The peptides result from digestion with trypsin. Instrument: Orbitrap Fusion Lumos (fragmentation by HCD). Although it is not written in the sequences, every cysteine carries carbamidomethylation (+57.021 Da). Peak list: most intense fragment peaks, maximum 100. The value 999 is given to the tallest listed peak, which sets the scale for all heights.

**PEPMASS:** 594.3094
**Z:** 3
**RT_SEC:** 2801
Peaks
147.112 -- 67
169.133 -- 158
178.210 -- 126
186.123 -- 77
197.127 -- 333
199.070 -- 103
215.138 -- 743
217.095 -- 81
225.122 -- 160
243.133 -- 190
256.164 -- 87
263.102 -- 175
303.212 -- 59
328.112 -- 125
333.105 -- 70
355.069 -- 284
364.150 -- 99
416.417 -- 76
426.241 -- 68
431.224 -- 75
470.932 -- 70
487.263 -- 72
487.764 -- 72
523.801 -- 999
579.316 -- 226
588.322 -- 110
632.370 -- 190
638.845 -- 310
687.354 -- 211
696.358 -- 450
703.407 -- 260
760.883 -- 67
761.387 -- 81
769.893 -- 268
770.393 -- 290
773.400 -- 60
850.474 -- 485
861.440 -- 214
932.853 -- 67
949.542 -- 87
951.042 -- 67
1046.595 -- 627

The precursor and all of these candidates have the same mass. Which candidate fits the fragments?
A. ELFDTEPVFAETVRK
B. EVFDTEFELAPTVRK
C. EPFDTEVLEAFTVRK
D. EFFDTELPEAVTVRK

The answer is A. Ion matches (b and y): 13 for A, 2 for B, 3 for C and 2 for D.

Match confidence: 0.99
Peak labels: y(1) = 147.112; internal PV-CO = 169.133; internal PV = 197.127; a(2) = 215.138; b(2)-H2O = 225.122; b(2) = 243.133; internal FD = 263.102; y(2) = 303.212; internal FDT = 364.150; y(9)++ = 523.801; y(10)-H2O++ = 579.316; y(10)++ = 588.322; y(5) = 632.370; y(11)++ = 638.845; y(12)-H2O++ = 687.354; y(12)++ = 696.358; y(6) = 703.407; y(13)-H2O++ = 760.883; y(13)-H2O++ iso1 = 761.387; y(13)++ = 769.893; y(13)++ iso1 = 770.393; y(7) = 850.474; y(8) = 949.542; y(9) = 1046.595